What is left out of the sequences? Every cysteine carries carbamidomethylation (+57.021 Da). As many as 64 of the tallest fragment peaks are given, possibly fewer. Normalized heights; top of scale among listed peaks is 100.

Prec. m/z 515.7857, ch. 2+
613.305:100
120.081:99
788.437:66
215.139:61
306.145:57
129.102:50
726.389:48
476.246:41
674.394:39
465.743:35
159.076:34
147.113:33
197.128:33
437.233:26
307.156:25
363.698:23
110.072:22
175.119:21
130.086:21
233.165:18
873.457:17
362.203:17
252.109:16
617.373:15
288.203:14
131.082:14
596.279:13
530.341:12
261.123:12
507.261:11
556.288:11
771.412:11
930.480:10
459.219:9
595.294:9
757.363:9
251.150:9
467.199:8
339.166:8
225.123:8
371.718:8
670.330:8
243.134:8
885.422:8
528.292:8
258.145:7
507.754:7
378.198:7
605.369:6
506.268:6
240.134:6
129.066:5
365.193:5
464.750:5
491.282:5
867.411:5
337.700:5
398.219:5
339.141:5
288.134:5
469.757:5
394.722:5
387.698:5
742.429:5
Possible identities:
1. EINGSK[+114.0429]IR | 0.99
Modifications: a diglycine remnant of ubiquitin on K6 | Monoisotopic mass: 1029.5567 Da | Mass error: +0.1 ppm | Intensity explained: 22% | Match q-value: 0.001 | Protein: 60s ribosomal protein l33-a-like protein (A0A0F7SHC6) | Position in protein: 57-64 | Protein's organism: Phaffia rhodozyma
Interpreted peaks: 175.119 = y_1+; 288.203 = y_2+; 530.341 = y_3+; 617.373 = y_4+; 674.394 = y_5+; 337.700 = y_5++; 788.437 = y_6+; 394.722 = y_6++; 243.134 = b_2+; 771.412 = y_6-NH3+; 225.123 = b_2-H2O+; 339.166 = b_3-H2O+; 215.139 = a_2+
Probably mixed in: TGFIHNSQK, charge 2, m/z 516.27; its peaks: 147.113 = y_1+; 159.076 = b_2+; 306.145 = b_3+; 362.203 = y_3+; 476.246 = y_4+; 556.288 = b_5+; 613.305 = y_5+; 670.330 = b_6+; 726.389 = y_6+; 757.363 = b_7+; 873.457 = y_7+; 885.422 = b_8+; 930.480 = y_8+

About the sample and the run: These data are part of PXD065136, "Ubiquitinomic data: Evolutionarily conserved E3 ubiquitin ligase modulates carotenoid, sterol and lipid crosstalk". Material from Phaffia rhodozyma was analysed. Recorded for this sample: strain: CBS 6938; material: cells; time: 12 h culture; extract: K-ε-GG ubiquitin remnant peptide enrichment. Cleaved with trypsin. The spectra come from Q Exactive HF-X, and fragmentation was by HCD.